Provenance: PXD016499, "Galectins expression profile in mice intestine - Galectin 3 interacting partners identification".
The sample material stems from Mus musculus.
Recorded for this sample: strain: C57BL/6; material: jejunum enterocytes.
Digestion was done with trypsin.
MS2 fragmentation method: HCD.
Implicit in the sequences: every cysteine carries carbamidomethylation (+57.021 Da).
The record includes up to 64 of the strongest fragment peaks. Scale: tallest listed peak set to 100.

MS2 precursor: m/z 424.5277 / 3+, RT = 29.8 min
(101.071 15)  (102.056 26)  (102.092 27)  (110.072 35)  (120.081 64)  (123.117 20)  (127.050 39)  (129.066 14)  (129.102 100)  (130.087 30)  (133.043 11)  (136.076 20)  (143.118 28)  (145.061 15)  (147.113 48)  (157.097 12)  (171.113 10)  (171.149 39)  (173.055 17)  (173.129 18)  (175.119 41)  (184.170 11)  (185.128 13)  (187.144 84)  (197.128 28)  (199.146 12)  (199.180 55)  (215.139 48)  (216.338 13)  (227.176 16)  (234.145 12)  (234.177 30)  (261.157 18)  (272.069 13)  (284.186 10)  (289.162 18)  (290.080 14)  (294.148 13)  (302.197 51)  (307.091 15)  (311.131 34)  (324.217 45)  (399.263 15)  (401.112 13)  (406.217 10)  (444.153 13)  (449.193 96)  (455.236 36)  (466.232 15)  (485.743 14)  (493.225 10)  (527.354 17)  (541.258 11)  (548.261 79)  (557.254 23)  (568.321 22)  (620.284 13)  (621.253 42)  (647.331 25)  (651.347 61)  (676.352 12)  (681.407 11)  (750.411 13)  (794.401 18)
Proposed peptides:
1) GDECELLGHNK	fairly confident
PTMs: only the fixed ones
Theoretical neutral mass: 1270.5612 Da
Error: +0.1 ppm
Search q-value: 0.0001
From protein: Elongation factor Tu, mitochondrial (Tufm, Q8BFR5)
Taxon: Mus musculus
Precursor neutral mass: 1270.561 Da
Peak labels:
m/z 129.102: y1-H2O+
m/z 147.113: y1+
m/z 455.236: y4+
m/z 110.072: immonium H
m/z 130.087: y1-NH3+
m/z 102.056: immonium E
m/z 568.321: y5+
m/z 261.157: y2+
m/z 173.055: b2+
m/z 145.061: a2+
m/z 485.743: y8++
m/z 681.407: y6+
m/z 133.043: immonium C(cam)
m/z 541.258: y9-H2O++